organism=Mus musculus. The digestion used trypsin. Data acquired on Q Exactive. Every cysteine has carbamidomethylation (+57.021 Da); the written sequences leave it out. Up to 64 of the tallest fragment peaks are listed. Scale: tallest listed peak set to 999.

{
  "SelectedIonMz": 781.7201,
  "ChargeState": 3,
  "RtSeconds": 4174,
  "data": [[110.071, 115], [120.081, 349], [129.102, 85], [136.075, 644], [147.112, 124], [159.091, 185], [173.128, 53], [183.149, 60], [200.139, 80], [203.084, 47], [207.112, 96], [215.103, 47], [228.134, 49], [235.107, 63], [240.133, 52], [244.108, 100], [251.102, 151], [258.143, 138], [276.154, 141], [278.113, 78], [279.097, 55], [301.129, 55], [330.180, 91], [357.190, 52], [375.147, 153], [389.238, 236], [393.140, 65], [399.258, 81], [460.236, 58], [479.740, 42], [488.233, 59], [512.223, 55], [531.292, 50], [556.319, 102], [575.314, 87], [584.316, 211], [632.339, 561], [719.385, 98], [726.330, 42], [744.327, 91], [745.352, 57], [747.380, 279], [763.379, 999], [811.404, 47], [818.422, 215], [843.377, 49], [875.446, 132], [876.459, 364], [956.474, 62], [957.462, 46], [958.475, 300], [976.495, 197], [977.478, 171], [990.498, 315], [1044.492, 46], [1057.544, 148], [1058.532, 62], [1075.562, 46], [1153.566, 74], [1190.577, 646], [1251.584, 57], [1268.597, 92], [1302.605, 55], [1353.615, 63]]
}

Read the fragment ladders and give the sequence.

For precursor m/z 781.7201 and charge 3+: neutral mass 2342.138 Da.

y ladder (C-terminus first), start = water + proton (19.018):
y1 147.112: +128.094 = K
y2 276.154: +129.042 = E
y3 389.238: +113.084 = L/I
y4 575.314: +186.076 = W
y5 632.339: +57.025 = G
y6 763.379: +131.040 = M
y7 876.459: +113.080 = L/I
y8 990.498: +114.039 = N
y9 1153.566: +163.068 = Y
y10 1268.597: +115.031 = D
Step from the final y ion to the whole peptide (MH+): 1074.55 = an open gap

b fragments, read from the N-terminus, starting with one proton (1.007):
b2 235.107: +234.100 = possibly A + Y, or F + S, or H + P (order not shown)
b(n) 584.316: +349.209 = an open gap
b(n) 747.380: +163.064 = Y
b(n) 818.422: +71.042 = A
b(n) 875.446: +57.024 = G
b(n) 976.495: +101.049 = T
b(n) 1075.562: +99.067 = V
b(n) 1190.577: +115.015 = D

Together the steps give {234.100}{349.209}YAGTVDYNLMGWLEK, with each open stretch written as its mass. L is written for L/I.

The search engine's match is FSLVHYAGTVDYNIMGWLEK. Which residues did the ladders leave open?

234.100: FS, 234.100 by calculation
349.209: LVH, 349.211 by calculation
Its calculated mass is 2342.141 Da, and the precursor gives 2342.138.

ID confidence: near certain
Explained peaks: {"110.071": "immonium H", "120.081": "immonium F", "129.102": "y1-H2O+", "136.075": "immonium Y", "147.112": "y1+", "159.091": "immonium W", "200.139": "internal-NI-CO", "207.112": "a2+", "215.103": "internal-VD", "228.134": "internal-NI", "235.107": "b2+", "244.108": "internal-GW", "251.102": "internal-DY-CO", "258.143": "y2-H2O+", "276.154": "y2+", "278.113": "internal-YN", "279.097": "internal-DY", "301.129": "internal-HY", "330.180": "b3-H2O+", "357.190": "internal-GWL", "375.147": "internal-MGW", "389.238": "y3+", "393.140": "internal-DYN", "479.740": "b9-H2O++", "488.233": "internal-IMGW", "556.319": "a5+", "575.314": "y4+", "584.316": "b5+", "632.339": "y5+", "719.385": "a6+", "747.380": "b6+", "763.379": "y6+", "818.422": "b7+", "875.446": "b8+", "876.459": "y7+", "958.475": "b9-H2O+", "976.495": "b9+", "990.498": "y8+", "1057.544": "b10-H2O+", "1075.562": "b10+", "1153.566": "y9+", "1190.577": "b11+", "1251.584": "y10-NH3+", "1268.597": "y10+"}